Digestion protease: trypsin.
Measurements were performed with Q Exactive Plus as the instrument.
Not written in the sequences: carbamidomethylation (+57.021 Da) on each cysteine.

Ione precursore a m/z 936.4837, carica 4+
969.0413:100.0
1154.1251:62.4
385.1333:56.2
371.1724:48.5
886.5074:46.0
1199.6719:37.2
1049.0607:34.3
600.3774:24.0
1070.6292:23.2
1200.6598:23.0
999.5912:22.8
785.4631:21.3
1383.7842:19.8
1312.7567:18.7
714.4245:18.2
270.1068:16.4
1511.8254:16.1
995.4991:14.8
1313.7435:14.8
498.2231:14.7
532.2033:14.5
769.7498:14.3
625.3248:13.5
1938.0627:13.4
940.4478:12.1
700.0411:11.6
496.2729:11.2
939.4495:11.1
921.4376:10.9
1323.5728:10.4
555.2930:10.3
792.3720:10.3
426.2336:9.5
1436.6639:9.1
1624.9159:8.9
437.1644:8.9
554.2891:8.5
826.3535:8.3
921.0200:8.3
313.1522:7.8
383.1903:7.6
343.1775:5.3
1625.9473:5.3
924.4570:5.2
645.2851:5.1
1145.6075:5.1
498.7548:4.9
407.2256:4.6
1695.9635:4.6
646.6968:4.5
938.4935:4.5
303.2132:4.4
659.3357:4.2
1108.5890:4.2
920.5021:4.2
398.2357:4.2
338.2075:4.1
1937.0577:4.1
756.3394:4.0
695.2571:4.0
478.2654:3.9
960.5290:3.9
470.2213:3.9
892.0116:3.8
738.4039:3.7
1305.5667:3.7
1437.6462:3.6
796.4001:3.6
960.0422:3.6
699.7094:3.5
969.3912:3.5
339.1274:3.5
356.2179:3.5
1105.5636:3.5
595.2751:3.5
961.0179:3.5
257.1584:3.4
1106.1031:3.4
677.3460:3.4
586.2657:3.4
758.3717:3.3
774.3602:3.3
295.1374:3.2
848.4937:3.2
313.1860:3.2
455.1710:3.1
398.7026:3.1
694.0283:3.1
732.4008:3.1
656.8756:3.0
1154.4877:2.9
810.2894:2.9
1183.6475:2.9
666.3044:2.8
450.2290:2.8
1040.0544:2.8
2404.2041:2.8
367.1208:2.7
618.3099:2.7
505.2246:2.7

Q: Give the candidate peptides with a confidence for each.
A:
1. ELLSAYDFPGDDIPICPGSALQAIEAITANPTVKR: 99%

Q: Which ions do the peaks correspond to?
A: y2 at 303.2132 | y5 at 600.3774 | y6 at 714.4245 | y7 at 785.4631 | y8 at 886.5074 | y9 at 999.5912 | y10 at 1070.6292 | y11 at 1199.6719 | y12 at 1312.7567 | y12^2 at 656.8756 | y13 at 1383.7842 | y14 at 1511.8254 | y15 at 1624.9159 | y16 at 1695.9635 | y16^2 at 848.4937 | y17^2 at 892.0116 | y18^2 at 920.5021 | y19 at 1937.0577 | y19^2 at 969.0413 | y20^2 at 1049.0607 | y20^3 at 699.7094 | y22^2 at 1154.1251 | y22^3 at 769.7498 | b3 at 356.2179 | b6 at 677.3460 | b7 at 792.3720 | b8 at 939.4495 | b12 at 1323.5728 | b13 at 1436.6639 | y19-H2O^2 at 960.0422 | y19-NH3^2 at 960.5290 | y20-H2O^2 at 1040.0544 | y22-NH3^2 at 1145.6075 | b3-H2O at 338.2075 | b5-H2O at 496.2729 | b6-H2O at 659.3357 | b7-H2O at 774.3602 | b8-H2O at 921.4376 | b12-H2O at 1305.5667 | int. PGD at 270.1068 | int. NPT-H2O at 295.1374 | int. NPT at 313.1522 | int. ALQ at 313.1860 | int. PIC at 371.1724 | int. PGDD at 385.1333 | int. PGSAL at 426.2336 | int. SAYD at 437.1644 | int. PGSALQ at 554.2891 | int. PGDDIP at 595.2751 | b8 13C at 940.4478

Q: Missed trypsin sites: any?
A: Missed cleavage count: 1; located after K34.

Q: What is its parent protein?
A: Elongation factor Tu, chloroplastic (tufA, A0T0K6), residues 156 to 190.

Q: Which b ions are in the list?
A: b3, b6, b7, b8, b12 and b13.

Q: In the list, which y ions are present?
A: y2, y5, y6, y7, y8, y9, y10, y11, y12, y13, y14, y15, y16, y17, y18, y19, y20 and y22.